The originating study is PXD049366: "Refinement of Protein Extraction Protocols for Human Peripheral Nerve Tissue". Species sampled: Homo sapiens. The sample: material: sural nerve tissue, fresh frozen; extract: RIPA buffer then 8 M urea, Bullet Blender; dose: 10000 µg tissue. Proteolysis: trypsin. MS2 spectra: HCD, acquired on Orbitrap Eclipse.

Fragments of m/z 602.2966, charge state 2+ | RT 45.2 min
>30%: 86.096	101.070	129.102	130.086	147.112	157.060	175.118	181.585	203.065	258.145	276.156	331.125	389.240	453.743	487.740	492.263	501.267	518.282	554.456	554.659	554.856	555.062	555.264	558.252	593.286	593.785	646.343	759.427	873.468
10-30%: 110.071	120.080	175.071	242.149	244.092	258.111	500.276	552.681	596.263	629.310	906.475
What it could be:
1. SDQNLQELEK (99%)
Calculated mass: 1202.5779 Da
Error: +0.6 ppm
Bond coverage: 8 of 9
From protein: Nicotinamide N-methyltransferase (NNMT, P40261)
Specificity: one end was not made by the enzyme
Order not fixed by the main ion series: S1-D2
Assigned peaks: 129.102 -> y1-H2O, 646.343 -> y5, 873.468 -> y7, 147.112 -> y1, 593.785 -> precursor-NH3^2+, 759.427 -> y6, 518.282 -> y4, 86.096 -> imm. L/I, 501.267 -> y8^2+, 276.156 -> y2, 258.145 -> y2-H2O, 203.065 -> b2, 130.086 -> y1-NH3, 389.240 -> y3, 101.070 -> imm. Q, 593.286 -> precursor-H2O^2+, 558.252 -> b5, 492.263 -> y8-H2O^2+, 331.125 -> b3, 175.071 -> a2, 629.310 -> y5-NH3, 242.149 -> int LQ, 244.092 -> int DQ, 500.276 -> y4-H2O, 258.111 -> int QE